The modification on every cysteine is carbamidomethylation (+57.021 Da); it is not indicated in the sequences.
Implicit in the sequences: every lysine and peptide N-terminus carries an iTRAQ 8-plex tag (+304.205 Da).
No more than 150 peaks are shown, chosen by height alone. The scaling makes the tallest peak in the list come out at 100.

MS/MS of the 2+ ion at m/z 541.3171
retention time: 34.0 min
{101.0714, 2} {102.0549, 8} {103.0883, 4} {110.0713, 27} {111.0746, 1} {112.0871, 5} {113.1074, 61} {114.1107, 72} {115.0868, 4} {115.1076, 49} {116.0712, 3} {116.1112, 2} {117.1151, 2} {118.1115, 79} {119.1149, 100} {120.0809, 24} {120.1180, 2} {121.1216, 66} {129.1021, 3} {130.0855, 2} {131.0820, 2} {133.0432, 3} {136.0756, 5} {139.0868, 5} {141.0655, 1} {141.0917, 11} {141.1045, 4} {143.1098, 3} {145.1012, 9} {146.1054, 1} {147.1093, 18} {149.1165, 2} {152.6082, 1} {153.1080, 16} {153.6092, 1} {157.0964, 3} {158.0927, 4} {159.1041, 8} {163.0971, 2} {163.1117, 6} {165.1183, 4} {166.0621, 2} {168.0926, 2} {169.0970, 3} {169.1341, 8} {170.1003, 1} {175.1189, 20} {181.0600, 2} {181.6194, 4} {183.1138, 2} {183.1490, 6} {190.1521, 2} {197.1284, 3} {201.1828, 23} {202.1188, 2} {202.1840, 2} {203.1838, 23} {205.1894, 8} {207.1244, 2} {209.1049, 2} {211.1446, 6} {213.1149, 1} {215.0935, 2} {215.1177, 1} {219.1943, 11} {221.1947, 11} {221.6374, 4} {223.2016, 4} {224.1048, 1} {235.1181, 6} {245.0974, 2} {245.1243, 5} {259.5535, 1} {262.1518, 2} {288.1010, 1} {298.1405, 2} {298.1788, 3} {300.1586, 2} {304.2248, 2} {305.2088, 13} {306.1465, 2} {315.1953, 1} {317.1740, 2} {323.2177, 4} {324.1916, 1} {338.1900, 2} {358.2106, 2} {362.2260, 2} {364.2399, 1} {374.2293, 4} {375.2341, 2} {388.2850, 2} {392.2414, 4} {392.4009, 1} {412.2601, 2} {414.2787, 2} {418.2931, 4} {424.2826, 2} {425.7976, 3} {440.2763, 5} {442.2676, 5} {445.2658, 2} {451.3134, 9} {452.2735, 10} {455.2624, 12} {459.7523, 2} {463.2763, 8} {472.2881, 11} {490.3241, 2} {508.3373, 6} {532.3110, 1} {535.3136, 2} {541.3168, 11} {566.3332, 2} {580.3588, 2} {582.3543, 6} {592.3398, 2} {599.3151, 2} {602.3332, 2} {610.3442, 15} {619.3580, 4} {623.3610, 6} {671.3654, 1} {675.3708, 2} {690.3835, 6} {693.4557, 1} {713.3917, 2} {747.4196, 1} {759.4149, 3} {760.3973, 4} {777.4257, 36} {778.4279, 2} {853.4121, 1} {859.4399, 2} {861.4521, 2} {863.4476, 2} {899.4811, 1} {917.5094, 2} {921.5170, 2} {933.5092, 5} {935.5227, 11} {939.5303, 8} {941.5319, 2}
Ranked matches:
1) SAFPLSR - fairly high, 85%
Chemical formula: C42[13C]7H80N13[15N]O13; Theoretical neutral mass: 1080.6234 Da; Precursor mass error: -3.5 ppm; Intensity explained: 52%; Bonds covered: 5 of 6; From protein: NF-kappa-B inhibitor-interacting Ras-like protein 2 (NKIRAS2, A0A452GB54); Position in protein: 175-181; Measured neutral mass: 1080.620 Da; Order taken from the database: P4-L5
Matched peaks: y1 (175.12), y2 (262.15), y4 (472.29), y5 (619.36), y6 (690.38), b1 (392.24), b2 (463.28), b3 (610.34), y1-NH3 (158.09), y2-NH3 (245.12), y3-NH3 (358.21), y4-NH3 (455.26), y5-NH3 (602.33), b2-H2O (445.27), b3-H2O (592.34), a3 (582.35), p-H2O^2+ (532.31), p^2+ (541.32), immonium R-NH3 (112.09), cleaved tag (305.21), tag reporter (113.11), tag reporter (114.11), tag reporter (115.11), tag reporter (116.11), tag reporter (117.12), tag reporter (118.11), tag reporter (119.11), tag reporter (120.12), tag reporter (121.12)

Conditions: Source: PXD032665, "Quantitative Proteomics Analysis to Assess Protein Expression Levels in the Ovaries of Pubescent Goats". Organism(s): Capra hircus. The sample: strain: Anhui white goat; material: ovary; itraq mix: prepubertal and pubertal ovaries. Proteolytic enzyme: trypsin. Mass spectrometer: Q Exactive HF.